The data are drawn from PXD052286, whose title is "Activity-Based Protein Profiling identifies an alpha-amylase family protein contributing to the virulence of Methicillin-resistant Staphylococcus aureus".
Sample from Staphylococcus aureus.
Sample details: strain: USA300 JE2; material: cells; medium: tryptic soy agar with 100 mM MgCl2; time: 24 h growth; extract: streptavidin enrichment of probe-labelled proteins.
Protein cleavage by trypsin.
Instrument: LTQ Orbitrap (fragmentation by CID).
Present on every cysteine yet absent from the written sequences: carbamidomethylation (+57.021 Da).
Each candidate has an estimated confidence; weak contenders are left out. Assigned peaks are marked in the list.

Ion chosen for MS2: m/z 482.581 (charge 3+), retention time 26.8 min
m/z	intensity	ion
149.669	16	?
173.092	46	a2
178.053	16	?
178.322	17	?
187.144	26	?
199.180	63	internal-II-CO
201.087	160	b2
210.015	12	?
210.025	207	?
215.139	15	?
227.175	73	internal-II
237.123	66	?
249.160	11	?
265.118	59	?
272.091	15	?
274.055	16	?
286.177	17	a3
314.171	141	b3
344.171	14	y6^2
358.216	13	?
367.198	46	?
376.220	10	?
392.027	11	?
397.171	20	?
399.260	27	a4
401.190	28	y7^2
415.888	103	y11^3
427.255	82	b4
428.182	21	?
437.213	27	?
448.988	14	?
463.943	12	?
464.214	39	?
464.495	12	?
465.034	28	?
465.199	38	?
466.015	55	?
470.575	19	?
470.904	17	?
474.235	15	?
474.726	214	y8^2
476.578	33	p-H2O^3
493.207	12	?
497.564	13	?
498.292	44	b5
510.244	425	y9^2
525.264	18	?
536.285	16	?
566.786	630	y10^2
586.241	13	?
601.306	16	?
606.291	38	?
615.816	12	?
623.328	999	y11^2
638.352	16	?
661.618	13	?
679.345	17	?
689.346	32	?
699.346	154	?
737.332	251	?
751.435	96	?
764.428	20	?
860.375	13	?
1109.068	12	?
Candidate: AEIIAFNGNFHGR
ID confidence: 0.99
PTMs: none
Formula: C65H96N20O18
Calculated monoisotopic mass: 1444.7211 Da
Bonds covered: 6 of 12
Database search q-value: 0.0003
Protein match: Ornithine aminotransferase 2 (rocD2, P60297)
Precursor neutral mass: 1444.721 Da